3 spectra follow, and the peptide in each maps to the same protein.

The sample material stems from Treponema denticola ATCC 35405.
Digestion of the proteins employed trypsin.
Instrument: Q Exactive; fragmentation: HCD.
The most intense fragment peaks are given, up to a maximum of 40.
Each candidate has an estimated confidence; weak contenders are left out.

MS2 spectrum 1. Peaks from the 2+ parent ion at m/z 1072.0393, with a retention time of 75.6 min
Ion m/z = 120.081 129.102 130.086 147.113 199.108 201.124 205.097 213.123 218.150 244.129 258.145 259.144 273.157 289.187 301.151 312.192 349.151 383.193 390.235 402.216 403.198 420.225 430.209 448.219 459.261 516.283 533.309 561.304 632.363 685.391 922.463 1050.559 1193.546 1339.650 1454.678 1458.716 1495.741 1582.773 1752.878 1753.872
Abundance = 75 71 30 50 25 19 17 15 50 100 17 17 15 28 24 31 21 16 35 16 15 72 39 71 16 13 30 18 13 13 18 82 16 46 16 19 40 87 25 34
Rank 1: SGVFGISGVSSDFRDIETAAK - near certain
Peak labels:
b3	244.129
y15	1582.773
y9	1050.559
imm F	120.081
a5	420.225
y1-H2O	129.102
b5	448.219
y2	218.150
y1	147.113
y12	1339.650
y14	1495.741
b5-H2O	430.209
y4	390.235
y17 isotope	1753.872
y1-NH3	130.086
a6	533.309
y3	289.187
y17	1752.878
y2-NH3	201.124
b6	561.304
internal-GIS	258.145
internal-FG	205.097
y6	632.363

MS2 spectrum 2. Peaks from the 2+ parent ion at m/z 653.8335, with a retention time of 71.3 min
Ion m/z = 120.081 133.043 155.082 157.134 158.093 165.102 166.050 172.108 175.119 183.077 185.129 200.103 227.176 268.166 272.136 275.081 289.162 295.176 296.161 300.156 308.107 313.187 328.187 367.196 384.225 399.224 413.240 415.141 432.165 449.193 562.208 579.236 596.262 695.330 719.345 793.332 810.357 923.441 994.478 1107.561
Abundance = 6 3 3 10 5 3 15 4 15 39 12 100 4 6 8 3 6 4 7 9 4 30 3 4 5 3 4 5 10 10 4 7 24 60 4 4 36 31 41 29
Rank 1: AQLALDVFC[Carbamidomethyl]NR - near certain
Peak labels:
b2	200.103
y5	695.330
y8	994.478
b2-NH3	183.077
y6	810.357
y7	923.441
b3	313.187
y9	1107.561
y4	596.262
y1	175.119
internal-LA	185.129
y3-NH3	432.165
y3	449.193
internal-LA-CO	157.134
internal-ALD	300.156
y2-NH3	272.136
y4-NH3	579.236
b3-NH3	296.161
y2	289.162
imm F	120.081
b4	384.225
y1-NH3	158.093
internal-FC[Carbamidomethyl]	308.107
y6-NH3	793.332
a2	172.108
b4-NH3	367.196
internal-LALD	413.240
b3-H2O	295.176
imm C(cam)	133.043
internal-LDV	328.187
internal-ALDV	399.224
internal-C[Carbamidomethyl]N	275.081

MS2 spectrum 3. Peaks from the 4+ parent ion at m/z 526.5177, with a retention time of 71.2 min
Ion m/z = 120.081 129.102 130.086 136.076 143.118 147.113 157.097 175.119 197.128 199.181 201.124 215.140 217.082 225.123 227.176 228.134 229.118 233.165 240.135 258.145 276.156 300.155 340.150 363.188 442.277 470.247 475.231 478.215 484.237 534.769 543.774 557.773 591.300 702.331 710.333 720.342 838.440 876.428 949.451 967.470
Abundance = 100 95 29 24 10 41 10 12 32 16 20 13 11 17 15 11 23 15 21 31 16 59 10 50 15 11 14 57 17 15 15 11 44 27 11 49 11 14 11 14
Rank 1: EKIC[Carbamidomethyl]HGLEFLGVELDSEK - near certain
Peak labels:
imm F	120.081
y1-H2O	129.102
internal-GLE	300.155
y4	478.215
y3	363.188
y6	720.342
y5	591.300
y1	147.113
b2	258.145
y1-NH3	130.086
y6-H2O	702.331
internal-VE	229.118
b2-H2O	240.135
internal-VE-CO	201.124
b8^2	484.237
y2	276.156
b8	967.470
b8-H2O^2	475.231
y8	876.428
b9^2	557.773
b8-H2O	949.451
internal-SE	217.082
internal-GV	157.097

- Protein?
  Acetate kinase (ackA, Q73P66).

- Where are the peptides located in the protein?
  SGVFGISGVSSDFRDIETAAK (272-292), AQLALDVFCNR (298-308), EKICHGLEFLGVELDSEK (341-358).

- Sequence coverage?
  In residues: 50 of 397, or 13%.